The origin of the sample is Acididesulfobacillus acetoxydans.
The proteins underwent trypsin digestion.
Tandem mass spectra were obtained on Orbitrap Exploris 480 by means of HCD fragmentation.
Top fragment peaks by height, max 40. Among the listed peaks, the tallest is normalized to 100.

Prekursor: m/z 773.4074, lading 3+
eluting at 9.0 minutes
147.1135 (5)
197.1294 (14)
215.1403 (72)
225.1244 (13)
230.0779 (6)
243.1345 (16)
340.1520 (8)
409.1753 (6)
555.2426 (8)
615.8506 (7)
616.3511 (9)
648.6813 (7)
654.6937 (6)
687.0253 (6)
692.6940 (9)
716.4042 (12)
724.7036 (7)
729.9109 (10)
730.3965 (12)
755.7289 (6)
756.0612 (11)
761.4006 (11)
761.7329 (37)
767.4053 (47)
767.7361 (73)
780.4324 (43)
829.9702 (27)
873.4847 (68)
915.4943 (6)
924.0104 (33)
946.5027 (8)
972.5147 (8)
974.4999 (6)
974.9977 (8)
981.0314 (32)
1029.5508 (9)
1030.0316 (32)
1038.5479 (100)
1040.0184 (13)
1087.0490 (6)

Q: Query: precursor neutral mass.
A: Taking the proton mass 1.00728 off the m/z and then multiplying by 3 gives 2317.200 Da.

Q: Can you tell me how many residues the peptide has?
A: Residues: 21.

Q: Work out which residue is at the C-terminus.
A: Lysine, i.e. K.

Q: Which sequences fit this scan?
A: EIDNTSVTVERKTEGGREVAK - 99%

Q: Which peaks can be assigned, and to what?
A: 147.1135 [y1] | 716.4042 [y7] | 946.5027 [y9] | 615.8506 [y11²⁺] | 729.9109 [y13²⁺] | 780.4324 [y14²⁺] | 829.9702 [y15²⁺] | 873.4847 [y16²⁺] | 924.0104 [y17²⁺] | 981.0314 [y18²⁺] | 1038.5479 [y19²⁺] | 692.6940 [y19³⁺] | 730.3965 [y20³⁺] | 243.1345 [b2] | 915.4943 [y17-NH3²⁺] | 972.5147 [y18-NH3²⁺] | 1029.5508 [y19-H2O²⁺] | 1030.0316 [y19-NH3²⁺] | 225.1244 [b2-H2O] | 340.1520 [b3-H2O] | 555.2426 [b5-H2O] | 215.1403 [a2] | 767.4053 [p-H2O³⁺] | 767.7361 [p-NH3³⁺] | 230.0779 [DN internal] | 616.3511 [y11²⁺ M+1]